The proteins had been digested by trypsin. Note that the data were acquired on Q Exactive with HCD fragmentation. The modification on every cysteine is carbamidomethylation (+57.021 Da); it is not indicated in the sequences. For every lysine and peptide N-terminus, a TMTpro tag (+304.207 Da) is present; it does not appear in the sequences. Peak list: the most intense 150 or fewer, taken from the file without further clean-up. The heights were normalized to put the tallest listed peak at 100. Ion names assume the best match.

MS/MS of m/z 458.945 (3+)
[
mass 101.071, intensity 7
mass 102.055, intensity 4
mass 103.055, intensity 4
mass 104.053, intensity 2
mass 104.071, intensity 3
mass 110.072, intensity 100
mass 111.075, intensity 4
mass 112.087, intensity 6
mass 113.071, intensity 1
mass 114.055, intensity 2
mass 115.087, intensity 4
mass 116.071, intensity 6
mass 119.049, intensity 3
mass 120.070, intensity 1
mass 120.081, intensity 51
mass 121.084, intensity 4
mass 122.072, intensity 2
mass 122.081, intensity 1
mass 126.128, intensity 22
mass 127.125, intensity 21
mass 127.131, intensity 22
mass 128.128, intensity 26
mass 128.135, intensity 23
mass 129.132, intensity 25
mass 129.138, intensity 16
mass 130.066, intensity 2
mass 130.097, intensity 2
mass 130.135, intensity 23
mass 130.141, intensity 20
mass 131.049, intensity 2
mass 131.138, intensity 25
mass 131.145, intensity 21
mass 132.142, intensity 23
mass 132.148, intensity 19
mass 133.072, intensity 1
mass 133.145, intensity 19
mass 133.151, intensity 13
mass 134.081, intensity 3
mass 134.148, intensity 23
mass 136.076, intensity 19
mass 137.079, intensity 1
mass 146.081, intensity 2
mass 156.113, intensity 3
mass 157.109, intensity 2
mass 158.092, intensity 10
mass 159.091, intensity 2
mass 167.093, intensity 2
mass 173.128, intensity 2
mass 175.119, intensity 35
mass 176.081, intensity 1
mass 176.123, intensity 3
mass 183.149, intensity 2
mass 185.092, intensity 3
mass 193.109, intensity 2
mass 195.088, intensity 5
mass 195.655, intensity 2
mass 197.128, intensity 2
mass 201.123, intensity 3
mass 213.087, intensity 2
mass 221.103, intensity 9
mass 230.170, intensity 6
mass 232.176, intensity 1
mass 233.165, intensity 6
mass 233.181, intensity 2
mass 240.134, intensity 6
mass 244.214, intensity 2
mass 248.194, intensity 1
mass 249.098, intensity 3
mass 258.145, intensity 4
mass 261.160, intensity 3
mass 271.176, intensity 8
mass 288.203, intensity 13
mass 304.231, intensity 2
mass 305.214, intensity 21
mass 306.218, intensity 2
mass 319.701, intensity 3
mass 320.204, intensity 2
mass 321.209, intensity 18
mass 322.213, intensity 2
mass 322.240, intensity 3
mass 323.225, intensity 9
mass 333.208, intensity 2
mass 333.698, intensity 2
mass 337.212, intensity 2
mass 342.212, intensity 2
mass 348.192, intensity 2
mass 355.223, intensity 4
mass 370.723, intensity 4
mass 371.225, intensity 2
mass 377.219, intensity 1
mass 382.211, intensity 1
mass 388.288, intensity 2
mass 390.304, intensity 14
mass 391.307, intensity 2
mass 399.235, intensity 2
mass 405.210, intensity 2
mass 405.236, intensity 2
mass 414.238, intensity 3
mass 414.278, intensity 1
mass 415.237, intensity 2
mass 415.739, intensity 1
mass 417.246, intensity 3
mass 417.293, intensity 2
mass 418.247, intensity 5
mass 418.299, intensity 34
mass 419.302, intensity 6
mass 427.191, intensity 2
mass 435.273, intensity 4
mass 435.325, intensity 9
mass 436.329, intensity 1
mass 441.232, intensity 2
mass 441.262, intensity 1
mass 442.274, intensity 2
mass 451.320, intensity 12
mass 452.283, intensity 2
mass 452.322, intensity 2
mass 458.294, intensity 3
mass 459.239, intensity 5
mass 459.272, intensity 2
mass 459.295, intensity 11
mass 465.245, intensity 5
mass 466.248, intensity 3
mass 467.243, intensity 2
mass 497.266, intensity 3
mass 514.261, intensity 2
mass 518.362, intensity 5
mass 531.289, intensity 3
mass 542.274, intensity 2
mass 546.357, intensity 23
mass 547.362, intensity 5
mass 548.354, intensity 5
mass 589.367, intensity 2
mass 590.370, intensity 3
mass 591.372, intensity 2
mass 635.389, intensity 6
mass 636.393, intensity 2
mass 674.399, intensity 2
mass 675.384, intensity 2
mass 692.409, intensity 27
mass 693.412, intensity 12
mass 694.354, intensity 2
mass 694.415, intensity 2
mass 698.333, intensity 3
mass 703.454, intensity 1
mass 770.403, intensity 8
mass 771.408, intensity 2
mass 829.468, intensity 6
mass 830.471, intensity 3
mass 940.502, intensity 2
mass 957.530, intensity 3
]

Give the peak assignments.
* 175.119 = y1 +R
* 288.203 = y2 +L
* 435.273 = y3 +F
* 548.354 = y4 +L
* 635.389 = y5 +S
* 692.409 = y6 +G
* 829.468 = y7 +H
* 957.530 = y8 +Q
* 418.299 = b1 +L
* 546.357 = b2 +Q
* 342.212 = b3++ +H
* 370.723 = b4++ +G
* 414.238 = b5++ +S
* 157.109 = y1-H2O
* 158.092 = y1-NH3
* 271.176 = y2-NH3
* 418.247 = y3-NH3
* 674.399 = y6-H2O
* 675.384 = y6-NH3
* 940.502 = y8-NH3
* 333.208 = b3-H2O++
* 333.698 = b3-NH3++
* 405.236 = b5-H2O++
* 390.304 = a1
* 518.362 = a2
* 167.093 = int. HG-CO
* 173.128 = int. SL-CO
* 195.088 = int. HG
* 201.123 = int. SL
* 233.165 = int. LF-CO
* 240.134 = int. GSL-H2O
* 258.145 = int. GSL
* 261.160 = int. LF
* 348.192 = int. SLF
* 101.071 = Imm-Q
* 110.072 = Imm-H
* 112.087 = Imm-R-NH3
* 120.081 = Imm-F
* 305.214 = cleaved tag
* 126.128 = tag reporter
* 127.125 = tag reporter
* 127.131 = tag reporter
* 128.128 = tag reporter
* 128.135 = tag reporter
* 129.132 = tag reporter
* 129.138 = tag reporter
* 130.135 = tag reporter
* 130.141 = tag reporter
* 131.138 = tag reporter
* 131.145 = tag reporter
* 132.142 = tag reporter
* 132.148 = tag reporter
* 133.145 = tag reporter
* 133.151 = tag reporter
* 134.148 = tag reporter
* 111.075 = Imm-H isotope
* 121.084 = Imm-F isotope
* 176.123 = y1 isotope
* 306.218 = cleaved tag isotope
* 371.225 = b4++ isotope
* 391.307 = a1 isotope
* 419.302 = b1 isotope
* 547.362 = b2 isotope
* 636.393 = y5 isotope
* 693.412 = y6 isotope
* 694.415 = y6 2nd isotope
* 830.471 = y7 isotope

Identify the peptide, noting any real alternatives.
- LQHGSLFLR - 99%

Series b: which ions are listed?
b1, b2, b3, b4 and b5.